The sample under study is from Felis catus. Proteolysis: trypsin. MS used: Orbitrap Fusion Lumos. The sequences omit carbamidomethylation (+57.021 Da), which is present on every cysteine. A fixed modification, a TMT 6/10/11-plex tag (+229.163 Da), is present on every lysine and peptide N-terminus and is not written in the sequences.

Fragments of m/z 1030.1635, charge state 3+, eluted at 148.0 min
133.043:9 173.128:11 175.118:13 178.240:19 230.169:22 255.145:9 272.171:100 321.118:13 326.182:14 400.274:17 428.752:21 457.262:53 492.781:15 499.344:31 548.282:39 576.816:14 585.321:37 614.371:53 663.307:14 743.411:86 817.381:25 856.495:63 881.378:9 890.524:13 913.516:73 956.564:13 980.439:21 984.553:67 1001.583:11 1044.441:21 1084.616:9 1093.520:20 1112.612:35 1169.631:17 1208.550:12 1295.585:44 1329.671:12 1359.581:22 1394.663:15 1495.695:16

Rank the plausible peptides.
VAVDELGAQGCTVTVSDLYAM[Oxidation]DFEPR
Estimated confidence: 99%

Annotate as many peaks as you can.
y2 272.171, b5 743.411, b7 913.516, b8 984.553, b6 856.495, b4 614.371, y11-CH4SO 1295.585, y4 548.282, b9 1112.612, b3 499.344, y7-CH4SO 817.381, whole tag 230.169, y11 1359.581, y8-CH4SO 980.439, y8 1044.441, b2 400.274, b10 1169.631, y13-CH4SO 1495.695, y12-CH4SO 1394.663, y5 663.307, y1 175.118, a8 956.564, y10-CH4SO 1208.550, b11 1329.671, y7 881.378, y2-NH3 255.145, a9 1084.616, C(cam) immonium 133.043

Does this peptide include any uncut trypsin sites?
Count: 0.

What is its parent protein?
N-ribosyldihydronicotinamide:quinone dehydrogenase 2 (NQO2, A0ABI7XSZ0), residues 25 to 50.

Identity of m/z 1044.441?
The m/z 1044.441 peak is y8, meaning the last 8 residues (YAMDFEPR), charge 1+.

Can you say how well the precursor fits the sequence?
The computed m/z is 1030.1650; the error is therefore -1.5 ppm.